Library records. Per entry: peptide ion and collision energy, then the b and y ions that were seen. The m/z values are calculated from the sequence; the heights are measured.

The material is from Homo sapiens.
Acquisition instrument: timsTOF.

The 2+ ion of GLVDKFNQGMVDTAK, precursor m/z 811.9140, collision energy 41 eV
(385.208, 80) "b4"
(434.225, 68) "y4"
(513.303, 56) "b5"
(533.293, 100) "y5"
(660.372, 96) "b6"
(664.333, 26) "y6"
(721.355, 89) "y7"
(774.414, 86) "b7"
(849.413, 69) "y8"
(902.473, 81) "b8"
(959.495, 41) "b9"
(963.456, 53) "y9"
(1090.535, 39) "b10"
(1110.525, 79) "y10"
(1353.647, 39) "y12"

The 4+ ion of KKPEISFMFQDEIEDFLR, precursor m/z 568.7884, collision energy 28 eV
(435.271, 76) "y3"
(481.262, 40) "b8++"
(550.298, 20) "y4"
(596.377, 26) "b5"
(618.826, 36) "b10++"
(676.339, 33) "b11++"
(679.341, 100) "y5"
(683.409, 23) "b6"
(740.861, 31) "b12++"
(792.425, 11) "y6"
(795.369, 27) "y12++"
(830.477, 17) "b7"
(921.468, 21) "y7"
(961.518, 11) "b8"
(1036.495, 21) "y8"
(1108.586, 22) "b9"
(1164.553, 10) "y9"

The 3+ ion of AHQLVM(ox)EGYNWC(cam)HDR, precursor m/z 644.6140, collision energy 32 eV
(209.103, 58) "b2"
(290.146, 45) "y2"
(337.162, 66) "b3"
(387.161, 45) "y5++"
(413.200, 53) "b7++"
(427.205, 42) "y3"
(441.711, 63) "b8++"
(444.182, 59) "y6++"
(450.246, 27) "b4"
(549.314, 9) "b5"
(554.225, 32) "y8++"
(580.264, 75) "b10++"
(587.235, 36) "y4"
(692.264, 37) "y10++"
(741.798, 63) "y11++"
(773.315, 70) "y5"
(798.340, 100) "y12++"
(821.848, 63) "b13++"
(825.392, 31) "b7"
(862.369, 42) "y13++"
(887.358, 37) "y6"
(1045.477, 37) "b9"
(1050.421, 41) "y7"
(1107.443, 23) "y8"
(1159.520, 47) "b10"
(1236.485, 12) "y9"

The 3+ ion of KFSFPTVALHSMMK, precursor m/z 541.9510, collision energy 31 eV
(278.153, 100) "y2"
(363.203, 36) "b3"
(409.194, 44) "y3"
(409.207, 78) "y7++"
(496.226, 44) "y4"
(510.271, 65) "b4"
(557.791, 34) "y10++"
(607.324, 32) "b5"
(633.285, 39) "y5"
(674.841, 56) "y12++"
(708.372, 38) "b6"
(746.369, 77) "y6"
(807.440, 22) "b7"
(817.406, 30) "y7"
(878.477, 6) "b8"
(1017.522, 16) "y9"
(1114.575, 34) "y10"